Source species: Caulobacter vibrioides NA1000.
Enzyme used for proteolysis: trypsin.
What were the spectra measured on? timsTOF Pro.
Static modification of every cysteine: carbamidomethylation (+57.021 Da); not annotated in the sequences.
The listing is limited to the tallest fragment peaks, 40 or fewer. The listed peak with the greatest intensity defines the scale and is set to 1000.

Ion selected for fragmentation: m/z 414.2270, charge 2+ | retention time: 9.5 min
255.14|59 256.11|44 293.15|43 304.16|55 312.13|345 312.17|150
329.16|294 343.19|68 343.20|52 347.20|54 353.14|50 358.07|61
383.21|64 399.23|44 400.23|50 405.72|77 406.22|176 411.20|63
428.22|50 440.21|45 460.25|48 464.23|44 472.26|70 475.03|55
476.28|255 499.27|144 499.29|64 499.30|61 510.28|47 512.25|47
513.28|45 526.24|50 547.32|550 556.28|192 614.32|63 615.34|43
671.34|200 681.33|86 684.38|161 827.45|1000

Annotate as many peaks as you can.
y4 at 400.23, y5 at 499.30, y6 at 614.32, y7 at 671.34, b3 at 329.16, b4 at 428.22, b5 at 499.27, b6 at 556.28, y2-NH3 at 255.14, y3-NH3 at 312.17, y4-NH3 at 383.21, b3-NH3 at 312.13, b4-NH3 at 411.20, precursor-NH3 2+ at 405.72, precursor at 827.45

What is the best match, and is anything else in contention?
RGDVAGPR - 0.99

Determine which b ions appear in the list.
b3, b4, b5 and b6.

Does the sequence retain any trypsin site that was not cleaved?
1 found, after R1.

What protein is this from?
Imidazolonepropionase-related amidohydrolase (CCNA_00302, A0A0H3C5L3), residues 148 to 155.